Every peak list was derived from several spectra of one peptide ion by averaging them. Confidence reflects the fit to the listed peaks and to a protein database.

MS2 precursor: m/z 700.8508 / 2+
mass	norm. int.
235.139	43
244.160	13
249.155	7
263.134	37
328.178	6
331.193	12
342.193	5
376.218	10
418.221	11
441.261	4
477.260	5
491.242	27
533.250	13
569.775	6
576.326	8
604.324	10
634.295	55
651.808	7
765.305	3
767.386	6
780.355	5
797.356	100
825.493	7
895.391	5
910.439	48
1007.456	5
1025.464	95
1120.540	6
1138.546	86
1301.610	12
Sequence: VYLDLYTDSSPK [near certain]
Modified residues: none
Elemental formula: C64H97N13O22
Explained intensity: 93%
Bond coverage: 10 of 11
Order not shown by the fragments: P11-K12
Fragment ions: 235.139 = a2, 244.160 = y2, 263.134 = b2, 331.193 = y3, 342.193 = int LDL, 376.218 = b3, 418.221 = y4, 491.242 = b4, 533.250 = y5, 569.775 = y10++, 576.326 = a5, 604.324 = b5, 634.295 = y6, 767.386 = b6, 797.356 = y7, 910.439 = y8, 1007.456 = y9-H2O, 1025.464 = y9, 1120.540 = y10-H2O, 1138.546 = y10, 1301.610 = y11

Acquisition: Sample origin: Zea mays. The method of fragmentation was CID.